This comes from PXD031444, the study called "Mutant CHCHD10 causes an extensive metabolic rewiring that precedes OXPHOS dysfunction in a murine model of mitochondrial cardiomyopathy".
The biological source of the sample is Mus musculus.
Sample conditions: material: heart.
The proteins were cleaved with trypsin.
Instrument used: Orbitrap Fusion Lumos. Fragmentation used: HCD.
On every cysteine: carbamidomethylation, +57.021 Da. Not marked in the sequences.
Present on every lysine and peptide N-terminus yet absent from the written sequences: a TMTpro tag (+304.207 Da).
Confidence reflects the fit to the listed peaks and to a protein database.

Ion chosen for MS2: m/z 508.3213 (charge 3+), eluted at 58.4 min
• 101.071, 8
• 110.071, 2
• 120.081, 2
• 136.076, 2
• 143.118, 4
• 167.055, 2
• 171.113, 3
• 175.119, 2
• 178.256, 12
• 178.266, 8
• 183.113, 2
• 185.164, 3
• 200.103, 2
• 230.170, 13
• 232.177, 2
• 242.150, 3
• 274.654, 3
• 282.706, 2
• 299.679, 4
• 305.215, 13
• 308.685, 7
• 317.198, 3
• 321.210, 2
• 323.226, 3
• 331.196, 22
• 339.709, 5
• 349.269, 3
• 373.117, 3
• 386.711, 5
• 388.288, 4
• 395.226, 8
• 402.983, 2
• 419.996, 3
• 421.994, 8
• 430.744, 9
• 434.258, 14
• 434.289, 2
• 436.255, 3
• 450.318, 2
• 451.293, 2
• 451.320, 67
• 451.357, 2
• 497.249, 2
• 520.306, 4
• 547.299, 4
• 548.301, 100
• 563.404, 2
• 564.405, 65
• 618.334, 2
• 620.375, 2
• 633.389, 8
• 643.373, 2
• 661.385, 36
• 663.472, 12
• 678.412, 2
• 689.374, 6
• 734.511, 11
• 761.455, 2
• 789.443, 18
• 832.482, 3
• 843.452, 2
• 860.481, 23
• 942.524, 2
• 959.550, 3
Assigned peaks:
ion	m/z
b2	548.301
y1	451.320
y2	564.405
b3	661.385
b5	860.481
b4	789.443
b1	434.258
intact tag	305.215
y3	663.472
y4	734.511
imm(Q)	101.071
a3	633.389
internal AV-CO	143.118
a2	520.306
internal LQ	242.150
b6	959.550
internal AV	171.113
a5	832.482
b5-NH3	843.452
internal QA	200.103
y2++	282.706
b3-H2O	643.373
b6-NH3	942.524
Ranked matches: {"ENLQAVLK": "99%"}
Mods: only the fixed ones | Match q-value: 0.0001